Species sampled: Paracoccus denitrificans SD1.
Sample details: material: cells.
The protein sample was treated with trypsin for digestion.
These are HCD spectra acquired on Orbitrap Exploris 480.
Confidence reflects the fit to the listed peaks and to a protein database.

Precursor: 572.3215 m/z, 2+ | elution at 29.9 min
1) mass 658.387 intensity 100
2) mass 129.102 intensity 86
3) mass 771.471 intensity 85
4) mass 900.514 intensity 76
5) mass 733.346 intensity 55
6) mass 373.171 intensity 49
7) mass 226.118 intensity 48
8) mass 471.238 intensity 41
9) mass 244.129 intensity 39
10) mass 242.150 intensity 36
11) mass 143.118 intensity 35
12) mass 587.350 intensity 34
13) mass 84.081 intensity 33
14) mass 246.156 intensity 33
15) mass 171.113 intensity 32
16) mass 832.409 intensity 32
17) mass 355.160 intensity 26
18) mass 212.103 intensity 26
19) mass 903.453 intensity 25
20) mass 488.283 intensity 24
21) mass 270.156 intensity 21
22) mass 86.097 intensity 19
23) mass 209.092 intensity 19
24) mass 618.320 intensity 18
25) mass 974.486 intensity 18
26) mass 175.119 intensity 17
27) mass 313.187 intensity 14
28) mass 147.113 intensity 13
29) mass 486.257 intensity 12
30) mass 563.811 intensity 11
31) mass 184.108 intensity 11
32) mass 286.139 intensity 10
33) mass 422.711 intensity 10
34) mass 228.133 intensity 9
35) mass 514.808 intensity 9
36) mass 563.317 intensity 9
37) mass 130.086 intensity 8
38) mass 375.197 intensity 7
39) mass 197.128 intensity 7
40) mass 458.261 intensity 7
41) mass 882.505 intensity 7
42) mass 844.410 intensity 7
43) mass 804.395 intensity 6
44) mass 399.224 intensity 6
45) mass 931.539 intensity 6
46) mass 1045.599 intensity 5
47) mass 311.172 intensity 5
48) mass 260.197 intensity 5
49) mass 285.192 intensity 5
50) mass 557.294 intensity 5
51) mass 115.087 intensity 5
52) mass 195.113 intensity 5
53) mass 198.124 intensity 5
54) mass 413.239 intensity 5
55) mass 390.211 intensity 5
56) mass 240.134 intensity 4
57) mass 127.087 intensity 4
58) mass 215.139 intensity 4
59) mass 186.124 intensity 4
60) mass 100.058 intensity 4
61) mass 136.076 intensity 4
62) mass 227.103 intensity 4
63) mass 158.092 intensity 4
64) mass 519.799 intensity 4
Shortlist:
* DKEIAVIEAR [99%]
Elemental formula: C49H86N14O17
Monoisotopic mass: 1142.6295 Da
Error: -1.0 ppm
Share of listed intensity explained: 52%
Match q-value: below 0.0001
Observed mass: 1142.628 Da
Residues whose order the peaks leave open: none
Peak assignments:
175.12	y1
246.16	y2
375.20	y3
488.28	y4
587.35	y5
658.39	y6
771.47	y7
900.51	y8
514.81	y9 2+
244.13	b2
373.17	b3
486.26	b4
557.29	b5
158.09	y1-NH3
882.51	y8-H2O
226.12	b2-H2O
227.10	b2-NH3
355.16	b3-H2O
458.26	a4
563.32	prec-H2O 2+
563.81	prec-NH3 2+
413.24	int EIAV
84.08	imm(K-NH3)
86.10	imm(L/I)
Probably mixed in: GLAAVDEVQSR (2+, m/z 572.80): b2 171.11, b3 242.15, b4 313.19, y3 390.21, y5 618.32, y6 733.35, y8 903.45, y9 974.49